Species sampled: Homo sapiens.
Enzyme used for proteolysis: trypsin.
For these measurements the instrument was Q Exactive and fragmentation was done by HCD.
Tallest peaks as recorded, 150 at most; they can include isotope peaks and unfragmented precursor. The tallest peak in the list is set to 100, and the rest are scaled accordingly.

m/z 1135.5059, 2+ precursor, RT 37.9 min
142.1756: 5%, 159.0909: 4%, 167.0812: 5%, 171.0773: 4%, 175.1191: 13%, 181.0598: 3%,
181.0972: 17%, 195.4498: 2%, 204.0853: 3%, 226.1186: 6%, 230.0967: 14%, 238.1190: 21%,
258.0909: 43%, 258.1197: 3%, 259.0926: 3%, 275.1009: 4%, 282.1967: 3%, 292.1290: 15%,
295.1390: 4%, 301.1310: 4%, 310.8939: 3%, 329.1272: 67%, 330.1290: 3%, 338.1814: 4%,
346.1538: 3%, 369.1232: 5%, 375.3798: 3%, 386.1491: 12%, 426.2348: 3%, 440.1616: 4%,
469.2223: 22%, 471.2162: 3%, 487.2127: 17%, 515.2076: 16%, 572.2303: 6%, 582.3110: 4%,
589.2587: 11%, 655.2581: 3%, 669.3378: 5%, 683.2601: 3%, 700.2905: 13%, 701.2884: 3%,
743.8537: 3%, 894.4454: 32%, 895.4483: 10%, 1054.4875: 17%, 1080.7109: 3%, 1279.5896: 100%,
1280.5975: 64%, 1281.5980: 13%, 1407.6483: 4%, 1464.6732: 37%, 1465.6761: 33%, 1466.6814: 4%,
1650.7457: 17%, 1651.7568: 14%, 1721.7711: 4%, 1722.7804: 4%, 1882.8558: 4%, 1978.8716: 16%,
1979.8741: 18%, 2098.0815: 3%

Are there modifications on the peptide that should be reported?
Yes. To be listed: carbamidomethylation on C4 and carbamidomethylation on C11.

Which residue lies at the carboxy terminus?
Arginine (R).

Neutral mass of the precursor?
M = (m/z − 1.00728) × 2 = 2268.997 Da.

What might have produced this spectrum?
- YQPC[+57.0215]AWGQPQC[+57.0215]PQSIMYR (prob. 0.99)

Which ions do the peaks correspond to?
ion	m/z
y1	175.12
y2	338.18
y3	469.22
y4	582.31
y5	669.34
y7	894.45
y8	1054.49
y10	1279.59
y11	1407.65
y12	1464.67
y13	1650.75
y14	1721.77
y16	1978.87
b2	292.13
b2-NH3	275.10
int(QP)	226.12
int(PC[+57.0215]-CO)	230.10
int(PC[+57.0215])	258.09
int(PC[+57.0215]A)	329.13
int(QPC[+57.0215])	386.15
int(PQSI)	426.23
int(PC[+57.0215]AW)	515.21
int(PC[+57.0215]AWG)	572.23
int(PC[+57.0215]AWGQ)	700.29
imm(W)	159.09
int(PC[+57.0215]) iso1	259.09
int(PC[+57.0215]A) iso1	330.13
int(PC[+57.0215]AWGQ) iso1	701.29
y7 iso1	895.45
y10 iso1	1280.60
y10 iso2	1281.60
y12 iso1	1465.68
y12 iso2	1466.68
y13 iso1	1651.76
y14 iso1	1722.78
y16 iso1	1979.87